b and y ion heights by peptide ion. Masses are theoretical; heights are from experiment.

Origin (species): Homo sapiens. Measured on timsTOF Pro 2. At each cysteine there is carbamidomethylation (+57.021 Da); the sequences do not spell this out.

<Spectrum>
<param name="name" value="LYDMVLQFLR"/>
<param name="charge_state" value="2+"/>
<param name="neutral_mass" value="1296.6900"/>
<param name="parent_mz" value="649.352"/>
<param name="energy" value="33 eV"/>
<x>392.182 563.330 622.291 676.414 775.482 906.523 1021.550</x>
<relInt>51 98 100 77 67 63 23</relInt>
<annotation>"b3+" "y4+" "b5+" "y5+" "y6+" "y7+" "y8+"</annotation>
</Spectrum>

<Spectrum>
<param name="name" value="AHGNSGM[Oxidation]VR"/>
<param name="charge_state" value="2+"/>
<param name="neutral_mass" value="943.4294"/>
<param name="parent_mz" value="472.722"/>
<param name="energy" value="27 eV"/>
<x>209.103 266.125 274.187 380.168 421.223 478.244 524.221 565.276 671.257 679.319 736.341 873.400</x>
<relInt>13 18 10 7 6 17 7 7 3 18 100 9</relInt>
<annotation>"b2+" "b3+" "y2+" "b4+" "y3+" "y4+" "b6+" "y5+" "b7+" "y6+" "y7+" "y8+"</annotation>
</Spectrum>

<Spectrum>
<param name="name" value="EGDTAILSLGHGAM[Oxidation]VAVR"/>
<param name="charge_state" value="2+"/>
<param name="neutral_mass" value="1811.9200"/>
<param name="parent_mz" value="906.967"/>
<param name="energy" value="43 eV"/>
<x>403.146 474.183 587.267 700.351 719.387 856.446 957.489 1026.551 1113.583</x>
<relInt>100 72 23 28 19 23 19 19 21</relInt>
<annotation>"b4+" "b5+" "b6+" "b7+" "y7+" "y8+" "b10+" "y10+" "y11+"</annotation>
</Spectrum>

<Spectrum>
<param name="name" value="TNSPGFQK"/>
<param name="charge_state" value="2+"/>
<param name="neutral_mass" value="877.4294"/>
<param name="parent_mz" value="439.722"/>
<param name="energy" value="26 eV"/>
<x>216.098 275.171 303.130 422.240 457.204 479.261 576.314 663.346 777.389</x>
<relInt>37 44 28 79 9 45 91 100 37</relInt>
<annotation>"b2+" "y2+" "b3+" "y3+" "b5+" "y4+" "y5+" "y6+" "y7+"</annotation>
</Spectrum>

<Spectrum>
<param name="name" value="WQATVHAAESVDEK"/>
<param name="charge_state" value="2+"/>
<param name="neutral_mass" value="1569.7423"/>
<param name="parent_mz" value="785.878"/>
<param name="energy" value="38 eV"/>
<x>276.155 315.145 386.182 391.182 487.230 490.251 577.283 586.298 706.325 723.357 777.362 794.394 848.400 865.432 985.458 994.474 1084.527 1185.575 1256.612 1295.601</x>
<relInt>100 48 65 12 73 34 41 27 31 84 54 47 43 43 27 13 64 13 71 12</relInt>
<annotation>"y2+" "b2+" "b3+" "y3+" "b4+" "y4+" "y5+" "b5+" "y6+" "b6+" "y7+" "b7+" "y8+" "b8+" "y9+" "b9+" "y10+" "y11+" "y12+" "b12+"</annotation>
</Spectrum>

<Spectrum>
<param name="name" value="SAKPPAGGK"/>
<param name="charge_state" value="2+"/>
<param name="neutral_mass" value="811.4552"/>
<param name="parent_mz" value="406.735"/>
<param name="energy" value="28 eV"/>
<x>261.156 332.193 384.224 429.246 526.298 654.393 666.357 725.430</x>
<relInt>22 22 14 49 100 37 10 19</relInt>
<annotation>"y3+" "y4+" "b4+" "y5+" "y6+" "y7+" "b8+" "y8+"</annotation>
</Spectrum>

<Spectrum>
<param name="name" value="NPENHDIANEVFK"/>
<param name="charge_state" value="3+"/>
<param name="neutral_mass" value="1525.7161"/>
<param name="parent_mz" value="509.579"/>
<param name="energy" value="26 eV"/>
<x>212.103 294.181 522.292 536.775 593.796 636.335 707.372 820.456</x>
<relInt>34 51 47 70 79 100 67 16</relInt>
<annotation>"b2+" "y2+" "y4+" "y9++" "y10++" "y5+" "y6+" "y7+"</annotation>
</Spectrum>